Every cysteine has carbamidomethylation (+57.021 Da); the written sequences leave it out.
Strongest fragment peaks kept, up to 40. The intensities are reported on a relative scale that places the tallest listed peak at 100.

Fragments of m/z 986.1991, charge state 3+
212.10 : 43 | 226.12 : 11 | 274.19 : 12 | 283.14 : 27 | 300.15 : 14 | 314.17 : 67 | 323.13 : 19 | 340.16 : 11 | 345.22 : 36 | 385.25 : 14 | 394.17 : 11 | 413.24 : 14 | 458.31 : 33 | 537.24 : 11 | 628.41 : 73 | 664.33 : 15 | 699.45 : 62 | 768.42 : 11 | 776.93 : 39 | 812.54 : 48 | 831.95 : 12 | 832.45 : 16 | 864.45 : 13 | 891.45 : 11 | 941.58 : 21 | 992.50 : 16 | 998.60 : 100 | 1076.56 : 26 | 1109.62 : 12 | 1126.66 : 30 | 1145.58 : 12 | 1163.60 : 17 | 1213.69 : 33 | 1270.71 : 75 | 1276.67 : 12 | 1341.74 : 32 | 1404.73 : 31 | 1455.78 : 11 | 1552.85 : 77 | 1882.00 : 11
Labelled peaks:
mz,ion
274.19,y2
345.22,y3
458.31,y4
628.41,y6
699.45,y7
812.54,y8
941.58,y9
998.60,y10
1126.66,y11
1213.69,y12
1270.71,y13
1341.74,y14
1552.85,y16
776.93,y16 2+
314.17,b3
413.24,b4
1076.56,b10
1163.60,b11
1276.67,b12
1404.73,b13
768.42,y16-NH3 2+
831.95,y17-H2O 2+
1145.58,b11-H2O
385.25,a4
212.10,internal-PN
226.12,internal-QP
283.14,internal-PNA
300.15,internal-AEV
340.16,internal-QPN
832.45,y17-H2O 2+ isotope
Possible sequences:
1) LAEVTGYDKVSIQPNAGSQGELAGLLAVR (50%)
2) LAEVTGYDKVSLQPNAGSQGELAGLLAVR (50%)

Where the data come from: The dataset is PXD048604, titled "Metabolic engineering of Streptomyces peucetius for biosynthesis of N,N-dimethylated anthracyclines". Origin (species): Streptomyces peucetius subsp. caesius. Digestion was done with trypsin. Mass spectrometer: Q Exactive HF. Fragmentation method: HCD.